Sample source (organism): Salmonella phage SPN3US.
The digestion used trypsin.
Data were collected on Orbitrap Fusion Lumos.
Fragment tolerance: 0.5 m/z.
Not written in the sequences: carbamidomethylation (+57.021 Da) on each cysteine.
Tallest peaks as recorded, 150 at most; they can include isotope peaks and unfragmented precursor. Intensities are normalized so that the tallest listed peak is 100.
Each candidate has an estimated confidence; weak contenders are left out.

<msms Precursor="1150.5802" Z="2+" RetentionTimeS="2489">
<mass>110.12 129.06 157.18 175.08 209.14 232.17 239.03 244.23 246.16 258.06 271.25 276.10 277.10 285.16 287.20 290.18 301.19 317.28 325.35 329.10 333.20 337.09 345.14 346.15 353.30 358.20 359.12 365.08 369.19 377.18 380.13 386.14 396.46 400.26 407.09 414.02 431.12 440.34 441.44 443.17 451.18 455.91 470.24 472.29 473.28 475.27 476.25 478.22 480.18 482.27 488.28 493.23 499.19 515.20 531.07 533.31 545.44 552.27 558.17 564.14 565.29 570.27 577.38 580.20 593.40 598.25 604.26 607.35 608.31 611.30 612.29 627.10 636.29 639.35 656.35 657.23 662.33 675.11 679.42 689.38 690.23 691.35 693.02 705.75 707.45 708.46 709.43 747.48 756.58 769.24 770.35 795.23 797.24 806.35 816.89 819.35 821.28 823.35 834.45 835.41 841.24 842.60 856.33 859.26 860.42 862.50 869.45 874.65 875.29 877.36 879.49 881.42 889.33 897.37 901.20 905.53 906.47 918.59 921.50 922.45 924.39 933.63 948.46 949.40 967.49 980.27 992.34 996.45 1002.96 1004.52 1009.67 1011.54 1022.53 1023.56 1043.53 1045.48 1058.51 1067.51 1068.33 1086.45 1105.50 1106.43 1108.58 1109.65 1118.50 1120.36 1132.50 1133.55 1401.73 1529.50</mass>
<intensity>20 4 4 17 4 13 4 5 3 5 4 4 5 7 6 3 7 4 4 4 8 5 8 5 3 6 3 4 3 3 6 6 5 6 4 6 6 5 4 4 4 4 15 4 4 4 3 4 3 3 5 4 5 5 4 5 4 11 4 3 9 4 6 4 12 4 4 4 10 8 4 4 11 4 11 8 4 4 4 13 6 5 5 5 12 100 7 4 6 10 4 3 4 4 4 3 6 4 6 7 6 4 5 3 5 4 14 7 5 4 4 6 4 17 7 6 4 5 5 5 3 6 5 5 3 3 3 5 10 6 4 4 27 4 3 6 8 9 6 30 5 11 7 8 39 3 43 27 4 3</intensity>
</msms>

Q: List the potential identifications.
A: {"ITQGVHAQGGHM(+15.99)AVQLWHTGR": 0.99}

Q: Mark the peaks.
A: 175.08 -> y1+ +R, 232.17 -> y2+ +G, 333.20 -> y3+ +T, 470.24 -> y4+ +H, 656.35 -> y5+ +W, 769.24 -> y6+ +L, 897.37 -> y7+ +Q, 996.45 -> y8+ +V, 1067.51 -> y9+ +A, 400.26 -> b4+, 499.19 -> b5+ +V, 636.29 -> b6+ +H, 707.45 -> b7+ +A, 835.41 -> b8+ +Q, 1086.45 -> b11+ +GGH, 482.27 -> b5-NH3+, 689.38 -> b7-H2O+, 608.31 -> a6+, 679.42 -> a7+, 110.12 -> imm. H, 770.35 -> y6+ iso1, 1068.33 -> y9+ iso1

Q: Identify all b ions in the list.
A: b4, b5, b6, b7, b8 and b11.

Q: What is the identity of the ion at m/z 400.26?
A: The m/z 400.26 peak is b4+, meaning the first 4 residues (ITQG), charge 1+.